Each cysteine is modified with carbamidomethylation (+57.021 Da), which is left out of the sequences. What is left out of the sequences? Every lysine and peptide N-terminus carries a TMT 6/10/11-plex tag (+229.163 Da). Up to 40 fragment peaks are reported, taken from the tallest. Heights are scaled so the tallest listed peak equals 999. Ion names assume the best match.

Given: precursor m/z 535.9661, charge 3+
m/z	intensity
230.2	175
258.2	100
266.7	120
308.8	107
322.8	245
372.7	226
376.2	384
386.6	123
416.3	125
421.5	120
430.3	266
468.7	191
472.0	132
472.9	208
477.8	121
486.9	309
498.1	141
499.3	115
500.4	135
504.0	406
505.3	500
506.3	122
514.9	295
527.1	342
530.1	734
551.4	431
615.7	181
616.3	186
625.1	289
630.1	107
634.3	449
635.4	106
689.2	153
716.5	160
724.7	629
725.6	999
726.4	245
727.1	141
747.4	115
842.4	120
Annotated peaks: 376.2 (y1); 505.3 (y2); 634.3 (y3); 747.4 (y4); 258.2 (b2²⁺); 322.8 (b3²⁺); 430.3 (b5²⁺); 486.9 (b6²⁺); 551.4 (b7²⁺); 615.7 (b8²⁺); 477.8 (b6-H2O²⁺); 530.1 (precursor-H2O³⁺); 506.3 (y2 13C); 635.4 (y3 13C)
Shortlist:
1. REEQSLEEK (99%)
Molecular formula: C62[13C]8H118N16[15N]2O24 | Precursor error: -0.7 ppm | Share of listed intensity explained: 40% | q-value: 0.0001 | Protein: Poly [ADP-ribose] polymerase (Parp14, F1LZ05) | Residues: 455-463

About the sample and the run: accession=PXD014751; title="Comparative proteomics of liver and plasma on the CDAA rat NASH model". Origin (species): Rattus norvegicus. Experimental condition: strain: Han Wistar (RjHan:WI); time: 12 weeks on diet; diet: CDAA and CSAA animals mixed in one TMT plex. enzyme=trypsin. Instrument: Orbitrap Fusion Lumos; fragmentation: CID. Fragments were measured at unit resolution, so match them within 0.5 m/z.